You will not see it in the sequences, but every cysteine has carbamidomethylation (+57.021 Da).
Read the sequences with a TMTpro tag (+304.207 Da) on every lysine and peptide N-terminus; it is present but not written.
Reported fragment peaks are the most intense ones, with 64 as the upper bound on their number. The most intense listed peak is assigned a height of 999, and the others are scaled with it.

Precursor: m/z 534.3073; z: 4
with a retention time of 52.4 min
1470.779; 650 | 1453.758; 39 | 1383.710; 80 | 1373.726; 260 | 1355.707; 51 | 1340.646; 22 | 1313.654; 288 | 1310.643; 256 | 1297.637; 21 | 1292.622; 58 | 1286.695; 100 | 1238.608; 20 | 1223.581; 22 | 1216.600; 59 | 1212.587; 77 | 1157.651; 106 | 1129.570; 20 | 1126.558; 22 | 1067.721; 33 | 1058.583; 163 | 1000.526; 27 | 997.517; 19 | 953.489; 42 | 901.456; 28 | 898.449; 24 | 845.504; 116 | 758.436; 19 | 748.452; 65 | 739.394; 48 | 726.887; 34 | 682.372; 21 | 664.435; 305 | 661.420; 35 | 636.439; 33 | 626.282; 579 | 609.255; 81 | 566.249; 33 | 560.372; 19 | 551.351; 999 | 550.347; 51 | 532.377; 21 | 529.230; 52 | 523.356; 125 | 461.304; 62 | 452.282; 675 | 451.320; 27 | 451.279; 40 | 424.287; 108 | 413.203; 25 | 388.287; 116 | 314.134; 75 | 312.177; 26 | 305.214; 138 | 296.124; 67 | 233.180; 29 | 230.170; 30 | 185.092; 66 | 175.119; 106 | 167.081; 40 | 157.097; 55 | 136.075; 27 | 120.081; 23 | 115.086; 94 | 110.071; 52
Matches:
  FVIPSEVKPGCHR	0.99
Mods: only the fixed ones; Chemical formula: C84[13C]14H158N22[15N]4O24S; Theoretical neutral mass: 2133.2014 Da; Precursor error: -0.6 ppm; Matched intensity: 75%; Bond coverage: 11 of 12; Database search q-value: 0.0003; Protein's organism: Rattus norvegicus; Residues whose order the peaks leave open: G10-C11
Assignments:
551.351: b2
452.282: b1
1470.779: y10
626.282: y5
664.435: b3
1373.726: y9
1058.583: y6
305.214: whole tag
523.356: a2
845.504: PSEVK internal
424.287: a1
175.119: y1
1157.651: y7
1286.695: y8
609.255: y5-NH3
314.134: PSE internal
296.124: PSE-H2O internal
185.092: PS internal
748.452: SEVK internal
157.097: PS-CO internal
110.071: immonium H
529.230: y4
1355.707: y9-H2O
167.081: PS-H2O internal
1453.758: y10-NH3
661.420: EVK internal
726.887: y10-H2O^2
636.439: a3
312.177: y2
413.203: PSEV internal
120.081: immonium F
532.377: VK internal

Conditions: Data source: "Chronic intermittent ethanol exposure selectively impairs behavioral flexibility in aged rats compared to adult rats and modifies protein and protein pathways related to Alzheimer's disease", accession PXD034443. Organism: Rattus norvegicus. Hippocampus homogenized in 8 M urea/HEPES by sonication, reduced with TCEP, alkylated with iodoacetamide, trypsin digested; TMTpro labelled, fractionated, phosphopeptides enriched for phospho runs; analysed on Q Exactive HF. Sample conditions: material: hippocampus; time: aged (70 weeks old at start); tmt mix: ethanol gavage and water gavage rats; fraction: 18. Digested with trypsin. Source instrument: Q Exactive HF.